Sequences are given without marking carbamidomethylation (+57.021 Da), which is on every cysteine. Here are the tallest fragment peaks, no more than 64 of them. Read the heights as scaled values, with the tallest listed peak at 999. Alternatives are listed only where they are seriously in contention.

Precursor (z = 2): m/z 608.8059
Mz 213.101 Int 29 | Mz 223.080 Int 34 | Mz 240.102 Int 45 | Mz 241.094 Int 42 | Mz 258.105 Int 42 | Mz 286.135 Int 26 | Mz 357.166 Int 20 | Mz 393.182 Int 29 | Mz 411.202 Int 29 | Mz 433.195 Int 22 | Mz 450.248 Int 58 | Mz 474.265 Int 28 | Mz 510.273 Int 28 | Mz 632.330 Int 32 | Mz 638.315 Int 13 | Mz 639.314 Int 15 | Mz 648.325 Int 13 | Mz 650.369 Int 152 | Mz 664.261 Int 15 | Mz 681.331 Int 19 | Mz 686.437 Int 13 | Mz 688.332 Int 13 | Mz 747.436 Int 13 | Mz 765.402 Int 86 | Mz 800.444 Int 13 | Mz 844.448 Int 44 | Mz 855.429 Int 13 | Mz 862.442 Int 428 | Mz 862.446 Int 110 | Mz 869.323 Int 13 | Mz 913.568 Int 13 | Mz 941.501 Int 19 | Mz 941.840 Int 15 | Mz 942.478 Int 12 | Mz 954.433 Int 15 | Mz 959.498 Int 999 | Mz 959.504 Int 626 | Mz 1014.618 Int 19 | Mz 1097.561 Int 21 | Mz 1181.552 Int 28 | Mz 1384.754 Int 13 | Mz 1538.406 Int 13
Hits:
1. EQPPDTVQFR 0.99
Mods: none
Monoisotopic mass: 1215.5884 Da
Precursor error: +7.3 ppm
Matched intensity: 58%
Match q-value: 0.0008
Explained peaks: 959.498 -> y8+, 862.442 -> y7+, 650.369 -> y5+, 765.402 -> y6+, 450.248 -> y3+, 240.102 -> b2-H2O+, 258.105 -> b2+, 941.501 -> y8-H2O+, 638.315 -> PPDTVQ internal, 688.332 -> PDTVQF internal, 942.478 -> y8-NH3+

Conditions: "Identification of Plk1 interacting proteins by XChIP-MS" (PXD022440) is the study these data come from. The analysed material came from Xenopus laevis. The study asks which chromatin-bound and nuclear proteins interact with Polo-like kinase 1 during unperturbed DNA replication in Xenopus egg extracts. Sperm nuclei replicated in extract for 15 or 60 minutes were cross-linked, their chromatin was sheared, and it was immunoprecipitated with anti-Plk1 or pre-immune control serum before shotgun proteomics. Experimental condition: material: chromatin immunoprecipitate from sperm nuclei replicated in egg extract; extract: formaldehyde cross-linked chromatin immunoprecipitation, in-gel tryptic digest. Proteins were proteolysed with trypsin. Spectra from TripleTOF 4600.